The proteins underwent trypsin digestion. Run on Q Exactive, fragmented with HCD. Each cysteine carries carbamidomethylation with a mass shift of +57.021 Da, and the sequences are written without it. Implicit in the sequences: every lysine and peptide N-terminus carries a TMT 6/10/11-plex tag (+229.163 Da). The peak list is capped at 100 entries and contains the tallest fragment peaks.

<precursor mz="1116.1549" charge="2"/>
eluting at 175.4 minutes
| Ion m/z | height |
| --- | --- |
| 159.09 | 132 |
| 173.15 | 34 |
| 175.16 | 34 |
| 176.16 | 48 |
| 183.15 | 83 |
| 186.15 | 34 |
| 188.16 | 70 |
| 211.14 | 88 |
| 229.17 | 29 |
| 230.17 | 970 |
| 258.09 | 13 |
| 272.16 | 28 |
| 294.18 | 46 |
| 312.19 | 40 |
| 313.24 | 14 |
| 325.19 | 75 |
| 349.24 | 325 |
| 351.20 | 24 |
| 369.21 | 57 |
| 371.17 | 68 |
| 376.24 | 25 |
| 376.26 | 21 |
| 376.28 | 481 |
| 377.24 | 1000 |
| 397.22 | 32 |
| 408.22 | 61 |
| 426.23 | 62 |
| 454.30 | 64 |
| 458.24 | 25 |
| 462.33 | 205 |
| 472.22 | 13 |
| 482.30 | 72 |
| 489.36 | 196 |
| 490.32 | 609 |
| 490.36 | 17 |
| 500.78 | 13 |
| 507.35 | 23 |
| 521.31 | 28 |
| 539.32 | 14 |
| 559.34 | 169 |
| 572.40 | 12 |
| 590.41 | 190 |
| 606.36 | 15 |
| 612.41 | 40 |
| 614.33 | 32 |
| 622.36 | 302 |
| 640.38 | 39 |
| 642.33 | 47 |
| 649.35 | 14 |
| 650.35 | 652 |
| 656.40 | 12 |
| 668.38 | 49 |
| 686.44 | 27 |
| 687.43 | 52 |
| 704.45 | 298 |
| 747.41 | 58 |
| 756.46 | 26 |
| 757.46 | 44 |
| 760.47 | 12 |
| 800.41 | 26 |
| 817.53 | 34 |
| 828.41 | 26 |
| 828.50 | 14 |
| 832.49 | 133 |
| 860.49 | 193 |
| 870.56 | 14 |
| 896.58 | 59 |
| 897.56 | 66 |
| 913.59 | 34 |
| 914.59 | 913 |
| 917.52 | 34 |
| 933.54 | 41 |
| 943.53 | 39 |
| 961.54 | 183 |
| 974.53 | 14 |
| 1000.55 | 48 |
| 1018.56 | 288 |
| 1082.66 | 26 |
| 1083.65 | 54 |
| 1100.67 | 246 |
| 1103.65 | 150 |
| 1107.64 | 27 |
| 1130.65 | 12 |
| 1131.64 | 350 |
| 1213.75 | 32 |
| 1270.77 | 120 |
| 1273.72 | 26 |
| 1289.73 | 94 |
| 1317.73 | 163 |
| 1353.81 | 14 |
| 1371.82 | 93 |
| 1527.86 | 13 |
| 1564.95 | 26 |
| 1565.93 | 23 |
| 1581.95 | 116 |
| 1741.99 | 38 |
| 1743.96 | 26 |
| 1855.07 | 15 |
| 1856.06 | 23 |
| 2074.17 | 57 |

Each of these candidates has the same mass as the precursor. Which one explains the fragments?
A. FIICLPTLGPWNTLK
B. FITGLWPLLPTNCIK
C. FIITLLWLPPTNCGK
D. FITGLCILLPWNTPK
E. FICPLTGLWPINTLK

E

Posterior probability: 99%
Fragment ions: 159.09 [W immonium] | 183.15 [int PL-CO] | 211.14 [int PL] | 230.17 [intact tag] | 258.09 [int CP] | 272.16 [int LTG] | 294.18 [int PLT-H2O] | 312.19 [int PLT] | 325.19 [int PIN] | 349.24 [a1] | 369.21 [int PLTG] | 371.17 [int ICP] | 376.28 [y1] | 377.24 [b1] | 397.22 [int LWP] | 426.23 [int PINT] | 458.24 [int TGLW] | 462.33 [a2] | 472.22 [int CPLT] | 482.30 [int PLTGL] | 489.36 [y2] | 490.32 [b2] | 539.32 [int PINTL] | 572.40 [y3-H2O] | 590.41 [y3] | 622.36 [a3] | 650.35 [b3] | 668.38 [int PLTGLW] | 686.44 [y4-H2O] | 687.43 [y4-NH3] | 704.45 [y4] | 747.41 [b4] | 817.53 [y5] | 832.49 [a5] | 860.49 [b5] | 896.58 [y6-H2O] | 897.56 [y6-NH3] | 914.59 [y6] | 933.54 [a6] | 943.53 [b6-H2O] | 961.54 [b6] | 1000.55 [b7-H2O] | 1018.56 [b7] | 1082.66 [y7-H2O] | 1083.65 [y7-NH3] | 1100.67 [y7] | 1103.65 [a8] | 1107.64 [prec-NH3++] | 1131.64 [b8] | 1213.75 [y8] | 1270.77 [y9] | 1289.73 [a9] | 1317.73 [b9] | 1353.81 [y10-H2O] | 1371.82 [y10] | 1527.86 [b11] | 1581.95 [y12] | 1741.99 [y13] | 1855.07 [y14] | 1856.06 [y14 iso1]